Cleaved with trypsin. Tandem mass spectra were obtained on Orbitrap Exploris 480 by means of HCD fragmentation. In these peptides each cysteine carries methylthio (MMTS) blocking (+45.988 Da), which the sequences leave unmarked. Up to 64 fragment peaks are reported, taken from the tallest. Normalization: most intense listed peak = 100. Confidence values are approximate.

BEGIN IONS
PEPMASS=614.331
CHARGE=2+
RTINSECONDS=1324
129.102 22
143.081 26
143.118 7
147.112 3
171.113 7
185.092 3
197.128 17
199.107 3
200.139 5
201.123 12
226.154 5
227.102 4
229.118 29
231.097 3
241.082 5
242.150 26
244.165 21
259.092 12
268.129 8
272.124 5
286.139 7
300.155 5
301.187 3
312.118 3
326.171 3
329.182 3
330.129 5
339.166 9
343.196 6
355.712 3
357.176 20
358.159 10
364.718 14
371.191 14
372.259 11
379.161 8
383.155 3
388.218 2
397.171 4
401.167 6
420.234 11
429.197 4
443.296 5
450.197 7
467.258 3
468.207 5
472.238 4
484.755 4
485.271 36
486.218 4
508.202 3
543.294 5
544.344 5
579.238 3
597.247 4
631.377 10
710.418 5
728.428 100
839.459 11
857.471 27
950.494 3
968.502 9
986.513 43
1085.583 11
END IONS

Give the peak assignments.
| m/z | ion |
|---|---|
| 129.102 | y1-H2O |
| 143.081 | b2 |
| 143.118 | internal AV-CO |
| 147.112 | y1 |
| 171.113 | internal AV |
| 185.092 | internal PS |
| 199.107 | internal EP-CO |
| 200.139 | internal AK |
| 201.123 | internal VE-CO |
| 226.154 | y2-H2O |
| 227.102 | internal EP |
| 229.118 | internal VE |
| 231.097 | internal EE-CO |
| 241.082 | internal EE-H2O |
| 242.150 | b3 |
| 244.165 | y2 |
| 259.092 | internal EE |
| 268.129 | internal PST-H2O |
| 286.139 | internal PST |
| 300.155 | internal AVE |
| 301.187 | internal TAK |
| 343.196 | a4 |
| 355.712 | y7-H2O 2+ |
| 357.176 | internal PSTA |
| 358.159 | internal VEE |
| 364.718 | y7 2+ |
| 371.191 | b4 |
| 372.259 | y3 |
| 388.218 | internal STAK |
| 420.234 | y8-H2O 2+ |
| 429.197 | internal AVEE |
| 443.296 | y4 |
| 484.755 | y9-H2O 2+ |
| 485.271 | internal PSTAK |
| 543.294 | y10 2+ |
| 544.344 | y5 |
| 631.377 | y6 |
| 710.418 | y7-H2O |
| 728.428 | y7 |
| 839.459 | y8-H2O |
| 857.471 | y8 |
| 968.502 | y9-H2O |
| 986.513 | y9 |
| 1085.583 | y10 |

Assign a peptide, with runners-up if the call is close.
AAVEEPSTAKPK
How sure: high, 99%
Alternatives: -